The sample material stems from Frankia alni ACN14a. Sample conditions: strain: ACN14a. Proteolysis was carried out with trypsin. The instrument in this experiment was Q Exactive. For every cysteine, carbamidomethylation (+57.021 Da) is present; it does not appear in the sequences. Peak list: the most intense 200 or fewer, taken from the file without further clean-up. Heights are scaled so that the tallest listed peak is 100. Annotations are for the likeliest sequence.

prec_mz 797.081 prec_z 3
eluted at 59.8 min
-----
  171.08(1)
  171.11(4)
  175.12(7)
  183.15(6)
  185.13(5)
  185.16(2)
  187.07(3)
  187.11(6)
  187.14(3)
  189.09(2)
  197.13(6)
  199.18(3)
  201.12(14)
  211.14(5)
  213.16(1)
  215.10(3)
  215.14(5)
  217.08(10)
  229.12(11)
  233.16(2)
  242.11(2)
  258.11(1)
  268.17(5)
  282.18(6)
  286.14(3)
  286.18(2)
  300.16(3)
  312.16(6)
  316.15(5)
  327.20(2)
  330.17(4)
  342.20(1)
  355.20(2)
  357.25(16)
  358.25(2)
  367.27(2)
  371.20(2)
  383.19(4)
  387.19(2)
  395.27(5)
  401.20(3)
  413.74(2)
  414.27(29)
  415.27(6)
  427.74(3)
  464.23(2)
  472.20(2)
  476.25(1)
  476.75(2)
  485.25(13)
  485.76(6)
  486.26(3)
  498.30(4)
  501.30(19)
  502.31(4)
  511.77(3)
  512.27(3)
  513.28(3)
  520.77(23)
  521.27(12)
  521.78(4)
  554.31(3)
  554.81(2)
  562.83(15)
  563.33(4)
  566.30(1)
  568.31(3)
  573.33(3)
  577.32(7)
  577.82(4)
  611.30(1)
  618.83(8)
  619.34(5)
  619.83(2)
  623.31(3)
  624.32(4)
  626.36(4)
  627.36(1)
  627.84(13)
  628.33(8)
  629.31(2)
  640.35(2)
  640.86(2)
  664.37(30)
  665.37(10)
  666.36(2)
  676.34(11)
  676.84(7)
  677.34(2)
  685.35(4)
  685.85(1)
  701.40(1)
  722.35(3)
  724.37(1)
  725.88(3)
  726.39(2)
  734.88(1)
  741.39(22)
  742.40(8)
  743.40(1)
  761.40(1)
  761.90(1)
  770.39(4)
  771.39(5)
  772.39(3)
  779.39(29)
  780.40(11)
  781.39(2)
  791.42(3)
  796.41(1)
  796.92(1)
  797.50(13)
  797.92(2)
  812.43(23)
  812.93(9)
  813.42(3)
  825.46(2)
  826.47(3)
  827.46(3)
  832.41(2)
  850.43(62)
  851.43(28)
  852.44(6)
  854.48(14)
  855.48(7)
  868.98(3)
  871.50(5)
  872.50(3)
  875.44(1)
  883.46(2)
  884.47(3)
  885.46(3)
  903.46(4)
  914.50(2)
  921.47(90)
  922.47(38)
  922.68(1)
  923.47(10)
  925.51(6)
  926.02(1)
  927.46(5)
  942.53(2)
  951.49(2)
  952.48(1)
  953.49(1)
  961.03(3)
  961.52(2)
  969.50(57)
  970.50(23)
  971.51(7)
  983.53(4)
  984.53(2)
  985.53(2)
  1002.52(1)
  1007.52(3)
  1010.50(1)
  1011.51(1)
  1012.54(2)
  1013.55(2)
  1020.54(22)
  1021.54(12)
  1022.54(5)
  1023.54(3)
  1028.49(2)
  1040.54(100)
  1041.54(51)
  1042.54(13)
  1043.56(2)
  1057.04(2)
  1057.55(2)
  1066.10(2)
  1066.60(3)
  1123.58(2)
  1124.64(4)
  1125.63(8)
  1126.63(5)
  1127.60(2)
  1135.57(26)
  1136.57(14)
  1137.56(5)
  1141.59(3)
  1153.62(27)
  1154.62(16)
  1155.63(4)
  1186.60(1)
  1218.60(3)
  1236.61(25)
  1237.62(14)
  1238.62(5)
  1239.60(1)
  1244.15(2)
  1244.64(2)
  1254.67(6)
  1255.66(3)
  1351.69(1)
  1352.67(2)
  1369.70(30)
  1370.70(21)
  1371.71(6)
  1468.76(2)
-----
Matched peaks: y3 +PLK 357.25, y4 +G 414.27, y5 +S 501.30, y6 +Y 664.37, y7 +D 779.39, y8 +A 850.43, y9 +A 921.47, y10 +V 1020.54, y11 +D 1135.57, y12 +T 1236.61, b2 +DL 229.12, b3 +L 342.20, b4 +R 498.30, b5 +Q 626.36, b6 +D 741.39, b6++ 371.20, b7 +L 854.48, b7++ 427.74, b8 +D 969.50, b8++ 485.25, b9 +A 1040.54, b9++ 520.77, b10 +L 1153.62, b10++ 577.32, b11 +T 1254.67, b11++ 627.84, b12 +D 1369.70, b12++ 685.35, b13 +V 1468.76, b13++ 734.88, y8-H2O 832.41, y9-H2O 903.46, y10-H2O 1002.52, y12-H2O 1218.60, b6-NH3 724.37, b8-H2O 951.49, b8-NH3 952.48, b8-H2O++ 476.25, b9-H2O++ 511.77, b10-H2O++ 568.31, b11-H2O++ 618.83, b12-H2O 1351.69, b12-NH3 1352.67, b12-H2O++ 676.34, b13-H2O++ 725.88, a2 201.12, a9 1012.54, a10 1125.63, internal-VA 171.11, internal-PL-CO 183.15, internal-AL 185.13, internal-DA 187.07, internal-DV-CO 187.11, internal-LT-CO 187.14, internal-TD-CO 189.09, internal-LT-H2O 197.13, internal-PL 211.14, internal-DV 215.10, internal-LT 215.14, internal-TD 217.08, internal-SGP 242.11, internal-AAD 258.11, internal-GPL 268.17, internal-DVA 286.14, internal-ALT 286.18, internal-LDA 300.16, internal-LTD-H2O 312.16, internal-TDV 316.15, internal-LTD 330.17, internal-SGPL 355.20, internal-TDVA 387.19, internal-DALT 401.20, internal-QDLD 472.20, internal-LRQD 513.28, y3 isotope 358.25, y4 isotope 415.27, b8++ isotope 485.76, b8++ 2nd isotope 486.26, y5 isotope 502.31, b9-H2O++ isotope 512.27, b9++ isotope 521.27, b9++ 2nd isotope 521.78, b10++ isotope 577.82, b11-H2O++ isotope 619.34, y6 isotope 665.37, b12-H2O++ isotope 676.84, b12-H2O++ 2nd isotope 677.34, b12++ isotope 685.85, b13-H2O++ isotope 726.39, b6 isotope 742.40, b6 2nd isotope 743.40, y7 isotope 780.40, y7 2nd isotope 781.39, y8 isotope 851.43, y8 2nd isotope 852.44, b7 isotope 855.48, y9 isotope 922.47, y9 2nd isotope 923.47, b8 isotope 970.50, b8 2nd isotope 971.51, y10 isotope 1021.54, y10 2nd isotope 1022.54, y10 3rd isotope 1023.54, b9 isotope 1041.54, b9 2nd isotope 1042.54, a10 isotope 1126.63, y11 isotope 1136.57, y11 2nd isotope 1137.56, b10 isotope 1154.62, b10 2nd isotope 1155.63, y12 isotope 1237.62, y12 2nd isotope 1238.62, b11 isotope 1255.66, b12 isotope 1370.70, b12 2nd isotope 1371.71
Assignment: DLLRQDLDALTDVAADYSGPLK, probability 99%
Mods: none
Elemental formula: C104H169N27O37
Share of listed intensity explained: 82%
Bonds covered: 18 of 21
Source protein: Uncharacterized protein (FRAAL5860, Q0RDH7)
Position in protein: 91-112
Species: Frankia alni
Measured neutral mass: 2388.221 Da
Order not shown by the fragments: D1-L2, P20-K22